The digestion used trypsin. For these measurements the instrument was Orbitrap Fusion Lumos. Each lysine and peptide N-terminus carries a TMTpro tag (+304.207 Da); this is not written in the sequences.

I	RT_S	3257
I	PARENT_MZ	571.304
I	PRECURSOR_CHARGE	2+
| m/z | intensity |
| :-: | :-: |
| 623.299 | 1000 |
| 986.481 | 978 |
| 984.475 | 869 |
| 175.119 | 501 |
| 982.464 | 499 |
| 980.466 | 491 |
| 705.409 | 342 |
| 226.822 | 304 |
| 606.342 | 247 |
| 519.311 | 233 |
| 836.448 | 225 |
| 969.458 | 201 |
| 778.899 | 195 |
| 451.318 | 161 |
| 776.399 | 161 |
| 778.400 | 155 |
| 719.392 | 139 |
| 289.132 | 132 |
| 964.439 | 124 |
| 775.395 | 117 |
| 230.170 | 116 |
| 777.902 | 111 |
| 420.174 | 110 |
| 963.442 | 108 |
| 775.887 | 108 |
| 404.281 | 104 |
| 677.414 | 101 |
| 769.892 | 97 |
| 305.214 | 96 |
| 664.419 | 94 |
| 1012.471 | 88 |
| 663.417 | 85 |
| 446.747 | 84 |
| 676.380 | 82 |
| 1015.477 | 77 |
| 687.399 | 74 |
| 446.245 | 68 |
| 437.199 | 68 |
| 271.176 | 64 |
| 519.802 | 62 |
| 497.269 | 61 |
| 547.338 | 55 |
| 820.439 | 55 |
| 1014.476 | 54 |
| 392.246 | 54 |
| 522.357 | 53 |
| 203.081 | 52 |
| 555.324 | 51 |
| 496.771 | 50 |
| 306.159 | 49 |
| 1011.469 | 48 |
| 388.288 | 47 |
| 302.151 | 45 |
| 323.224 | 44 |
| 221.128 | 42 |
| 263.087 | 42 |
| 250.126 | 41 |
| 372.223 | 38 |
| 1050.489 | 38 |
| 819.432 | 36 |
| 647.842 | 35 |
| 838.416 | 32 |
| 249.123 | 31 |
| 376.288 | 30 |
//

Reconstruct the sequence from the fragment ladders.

Precursor neutral mass is 1140.593 Da (m/z 571.304, charge state 2+).

The y series is read from the C-terminus and starts from water plus a proton (19.018):
y1 175.119: +156.101 = R
y2 306.159: +131.040 = M
y3 437.199: +131.040 = M
y5 623.299: +186.100 = maybe S + V; order not shown
Taking the last y ion from MH+ leaves 518.30 = maybe D + V, after taking off the terminal +304.21; order not shown

Start at 1.007 (a proton) and follow the b series from the N-terminus:
b1 404.281: +403.274 = V with the terminal +304.21
b2 519.311: +115.030 = D
b3 606.342: +87.031 = S
b4 705.409: +99.067 = V
b5 836.448: +131.039 = M
Difference between MH+ less water and the last b ion: 287.14 = maybe M + R, or T + W; order not shown

The peptide that matches is VDSVMMR, with a calculated mass of 1140.596 Da.

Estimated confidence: 99%
Peak assignments:
175.119  y1
306.159  y2
437.199  y3
623.299  y5
404.281  b1
519.311  b2
606.342  b3
705.409  b4
836.448  b5
289.132  y2-NH3
420.174  y3-NH3
687.399  b4-H2O
376.288  a1
677.414  a4
305.214  cleaved tag